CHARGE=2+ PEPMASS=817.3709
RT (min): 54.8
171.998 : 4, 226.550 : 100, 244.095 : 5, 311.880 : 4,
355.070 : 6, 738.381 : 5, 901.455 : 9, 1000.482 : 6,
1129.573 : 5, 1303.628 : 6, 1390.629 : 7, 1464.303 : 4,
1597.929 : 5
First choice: NESSSEVYSTDFIR [very likely]
Modifications: none | Formula: C69H104N18O28 | Explained intensity: 22% | Bond coverage: 5 of 13 | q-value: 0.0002 | Protein match: ATP-dependent 6-phosphofructokinase (FOMPIDRAFT_1026181, S8DTB5) | Location: 675-688 | Observed mass: 1632.727 Da | Order not shown by the fragments: N1-E2, E6-V7, S9-R14
Peak identities: 244.095 b_2 | 738.381 y_6 | 901.455 y_7 | 1129.573 y_9 | 1303.628 y_11 | 1390.629 y_12

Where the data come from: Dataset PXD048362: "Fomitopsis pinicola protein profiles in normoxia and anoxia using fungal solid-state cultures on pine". The sample derives from Fomitopsis pinicola. Digestion: trypsin. Acquired on Orbitrap Exploris 480.